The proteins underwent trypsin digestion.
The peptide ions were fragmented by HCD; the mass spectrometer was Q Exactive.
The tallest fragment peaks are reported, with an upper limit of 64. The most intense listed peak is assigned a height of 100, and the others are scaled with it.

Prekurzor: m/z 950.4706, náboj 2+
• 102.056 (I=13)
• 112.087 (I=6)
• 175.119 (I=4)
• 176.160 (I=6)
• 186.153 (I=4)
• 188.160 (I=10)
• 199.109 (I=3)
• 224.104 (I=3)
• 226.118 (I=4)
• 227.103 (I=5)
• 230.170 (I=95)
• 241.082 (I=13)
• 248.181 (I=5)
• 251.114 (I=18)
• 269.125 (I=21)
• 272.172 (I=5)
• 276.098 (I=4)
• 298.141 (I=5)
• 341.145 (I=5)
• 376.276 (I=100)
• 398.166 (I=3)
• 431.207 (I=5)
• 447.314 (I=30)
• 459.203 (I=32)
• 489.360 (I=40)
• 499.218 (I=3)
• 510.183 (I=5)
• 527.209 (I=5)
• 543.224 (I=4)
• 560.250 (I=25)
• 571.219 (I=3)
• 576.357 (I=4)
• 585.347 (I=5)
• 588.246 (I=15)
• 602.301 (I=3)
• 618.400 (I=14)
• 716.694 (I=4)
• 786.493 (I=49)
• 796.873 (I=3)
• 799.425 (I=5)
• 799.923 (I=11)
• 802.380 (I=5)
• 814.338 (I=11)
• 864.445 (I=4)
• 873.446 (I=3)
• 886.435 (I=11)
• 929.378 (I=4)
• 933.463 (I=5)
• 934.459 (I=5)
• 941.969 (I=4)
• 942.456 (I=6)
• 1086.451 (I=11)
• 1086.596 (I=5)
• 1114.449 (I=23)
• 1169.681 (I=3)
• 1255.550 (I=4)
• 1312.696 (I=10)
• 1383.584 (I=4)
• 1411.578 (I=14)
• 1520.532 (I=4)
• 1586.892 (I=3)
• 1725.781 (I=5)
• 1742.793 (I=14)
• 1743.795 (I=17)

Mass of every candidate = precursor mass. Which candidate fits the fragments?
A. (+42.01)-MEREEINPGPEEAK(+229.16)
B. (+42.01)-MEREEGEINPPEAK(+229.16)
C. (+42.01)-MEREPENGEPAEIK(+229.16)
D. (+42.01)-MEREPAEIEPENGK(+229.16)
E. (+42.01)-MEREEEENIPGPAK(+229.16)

It is C, (+42.01)-MEREPENGEPAEIK(+229.16). Matching the b and y ions to the spectrum gives 7 for A, 7 for B, 12 for C, 5 for D and 6 for E.

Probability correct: 99%
Explained peaks:
* 102.056 = immonium E
* 112.087 = immonium R-NH3
* 199.109 = int EP-CO
* 227.103 = int EP
* 230.170 = intact tag
* 298.141 = int EPA
* 341.145 = int PEN
* 376.276 = y(1)
* 398.166 = int PENG
* 431.207 = a(3)
* 459.203 = b(3)
* 489.360 = y(2)
* 527.209 = int PENGE
* 560.250 = a(4)
* 571.219 = b(4)-NH3
* 588.246 = b(4)
* 618.400 = y(3)
* 786.493 = y(5)
* 799.425 = y(12) 2+
* 814.338 = b(6)
* 1086.451 = a(9)
* 1086.596 = y(8)
* 1114.449 = b(9)
* 1312.696 = y(10)
* 1383.584 = a(12)
* 1411.578 = b(12)